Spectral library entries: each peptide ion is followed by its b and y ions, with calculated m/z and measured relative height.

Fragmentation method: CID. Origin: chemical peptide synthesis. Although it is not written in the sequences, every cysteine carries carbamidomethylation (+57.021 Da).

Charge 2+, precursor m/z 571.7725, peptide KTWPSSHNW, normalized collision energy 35
1014.443=377 y8
938.448=49 b8
913.395=297 y7
824.405=351 b7
727.316=803 y6
687.346=50 b6
630.263=57 y5
600.314=22 b5
543.231=106 y4
469.728=999 b8 2+
457.201=70 y7 2+
456.199=139 y3
416.229=193 b3
412.706=418 b7 2+
364.162=13 y6 2+
344.177=7 b6 2+
319.140=158 y2
272.119=4 y4 2+
257.145=4 b4 2+
230.150=67 b2
205.097=32 y1

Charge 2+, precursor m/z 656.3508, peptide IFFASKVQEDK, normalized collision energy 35
1198.610=15 y10
1165.589=193 b10
1051.542=633 y9
1050.562=206 b9
921.519=49 b8
904.473=416 y8
833.436=423 y7
793.461=110 b7
746.404=132 y6
694.392=52 b6
618.309=211 y5
599.809=464 y10 2+
583.298=24 b10 2+
566.297=33 b5
526.275=999 y9 2+
525.785=16 b9 2+
519.241=103 y4
479.265=35 b4
461.263=37 b8 2+
452.740=29 y8 2+
417.222=18 y7 2+
408.228=130 b3
397.234=4 b7 2+
391.182=39 y3
262.140=188 y2
261.160=216 b2

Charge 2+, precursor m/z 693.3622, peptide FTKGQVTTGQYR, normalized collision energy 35
1238.649=2 y11
1211.605=19 b11
1137.601=57 y10
1048.542=21 b10
1009.506=747 y9
952.485=144 y8
920.484=10 b9
863.462=35 b8
824.426=366 y7
762.414=40 b7
725.358=567 y6
661.367=186 b6
624.310=180 y5
619.828=181 y11 2+
606.306=9 b11 2+
569.304=999 y10 2+
562.298=79 b5
523.262=136 y4
505.257=3 y9 2+
476.746=5 y8 2+
466.241=22 y3
434.240=44 b4
432.235=5 b8 2+
377.218=38 b3
363.182=3 y6 2+
338.182=36 y2
331.187=1 b6 2+
249.123=15 b2

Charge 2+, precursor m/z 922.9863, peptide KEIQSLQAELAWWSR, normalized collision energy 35
1716.870=98 y14
1670.854=50 b14
1587.828=246 y13
1583.822=125 b13
1474.744=386 y12
1397.742=267 b12
1346.685=805 y11
1259.653=452 y10
1211.663=366 b11
1146.569=975 y9
1140.626=309 b10
1027.542=195 b9
1018.510=999 y8
947.473=548 y7
898.499=204 b8
858.939=58 y14 2+
835.930=12 b14 2+
827.462=215 b7
818.431=554 y6
794.418=53 y13 2+
792.414=75 b13 2+
737.875=26 y12 2+
705.347=712 y5
699.404=261 b6
699.375=261 b12 2+
634.310=715 y4
630.330=7 y10 2+
586.320=66 b5
514.275=4 b9 2+
499.287=55 b4
474.240=4 y7 2+
448.230=345 y3
414.235=23 b7 2+
371.229=91 b3
262.151=30 y2
258.145=3 b2

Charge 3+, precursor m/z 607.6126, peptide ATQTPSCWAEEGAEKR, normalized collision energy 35
1261.515=6 b11
1075.517=3 y9
1003.430=2 b9
932.393=5 b8
889.437=3 y8
824.873=533 y14 2+
823.859=4 b15 2+
818.400=14 y7
760.844=543 y13 2+
746.314=6 b7
710.320=999 y12 2+
689.358=13 y6
661.793=14 y11 2+
618.277=11 y10 2+
586.283=17 b6
560.315=23 y5
445.222=8 y8 2+
402.198=102 b4
303.214=42 y2
301.151=17 b3
280.661=12 y5 2+
252.150=1 y4 2+
175.119=6 y1
173.092=14 b2

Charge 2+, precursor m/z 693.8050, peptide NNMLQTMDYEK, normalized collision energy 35
1272.560=1 y10
1240.497=46 b10
1158.517=169 y9
1111.455=32 b9
1027.476=395 y8
948.391=57 b8
914.392=408 y7
833.364=51 b7
786.334=310 y6
702.324=16 b6
685.286=999 y5
636.784=49 y10 2+
601.276=129 b5
579.762=41 y9 2+
554.246=159 y4
514.242=12 y8 2+
473.218=139 b4
439.219=76 y3
393.671=6 y6 2+
360.134=311 b3
343.147=55 y5 2+
276.155=29 y2
229.093=129 b2

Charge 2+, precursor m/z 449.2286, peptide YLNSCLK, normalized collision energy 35
751.344=17 b6
734.387=88 y6
638.260=5 b5
621.302=999 y5
507.260=109 y4
478.230=6 b4
420.228=20 y3
391.198=39 b3
367.697=5 y6 2+
311.155=2 y5 2+
277.155=301 b2
260.197=8 y2
254.133=1 y4 2+
147.113=12 y1

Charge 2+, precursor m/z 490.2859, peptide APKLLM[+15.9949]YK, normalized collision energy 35
908.527=13 y7
833.459=63 b7
811.475=237 y6
683.380=449 y5
670.396=46 b6
570.296=292 y4
523.360=49 b5
457.212=90 y3
454.767=866 y7 2+
417.233=7 b7 2+
410.276=138 b4
406.241=999 y6 2+
342.193=5 y5 2+
335.701=2 b6 2+
310.176=46 y2
297.192=62 b3
285.651=1 y4 2+
262.184=5 b5 2+
169.097=47 b2
147.113=9 y1